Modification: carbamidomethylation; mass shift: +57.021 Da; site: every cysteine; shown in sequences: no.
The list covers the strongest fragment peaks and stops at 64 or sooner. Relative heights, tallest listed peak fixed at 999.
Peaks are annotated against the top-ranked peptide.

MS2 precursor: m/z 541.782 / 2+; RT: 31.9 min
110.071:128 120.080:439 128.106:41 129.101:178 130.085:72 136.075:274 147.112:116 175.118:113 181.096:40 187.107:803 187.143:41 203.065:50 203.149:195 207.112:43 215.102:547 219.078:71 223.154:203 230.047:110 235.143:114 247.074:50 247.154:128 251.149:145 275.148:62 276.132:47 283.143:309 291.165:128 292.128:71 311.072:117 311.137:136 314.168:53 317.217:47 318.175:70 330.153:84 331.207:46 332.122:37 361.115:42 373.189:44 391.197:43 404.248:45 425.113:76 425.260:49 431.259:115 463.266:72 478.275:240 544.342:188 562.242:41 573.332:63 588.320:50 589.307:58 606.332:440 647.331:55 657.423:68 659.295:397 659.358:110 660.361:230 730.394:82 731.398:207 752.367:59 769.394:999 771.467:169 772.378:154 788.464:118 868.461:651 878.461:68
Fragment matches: 203.149 is y1 +R[+28.0313] | 331.207 is y2 +Q | 478.275 is y3 +F | 606.332 is y4 +Q | 769.394 is y5 +Y | 868.461 is y6 +V | 215.102 is b2 +DV | 314.168 is b3 +V | 588.320 is y4-H2O | 589.307 is y4-NH3 | 187.107 is a2 | 276.132 is QF internal | 292.128 is YQ internal | 391.197 is VYQ internal | 120.080 is F immonium | 136.075 is Y immonium
Proposed peptide: DVVYQFQR[+28.0313]
Assignment confidence: 0.90
PTMs: dimethylation on R8 | Elemental formula: C50H75N13O14 | Bond coverage: 6 of 7 | From protein: Hypothetical lipoprotein (Fjoh_0259, A5FNC9) | Taxon: Flavobacterium johnsoniae | Precursor neutral mass: 1081.549 Da

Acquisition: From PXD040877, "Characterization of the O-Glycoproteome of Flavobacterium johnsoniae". The biological source of the sample is Flavobacterium johnsoniae UW101. Conditions of this sample: strain: UW101; material: soluble fraction; extract: SDS-PAGE gel bands, trypsin digest. Proteolysis: trypsin. What were the spectra measured on? Orbitrap Fusion Lumos.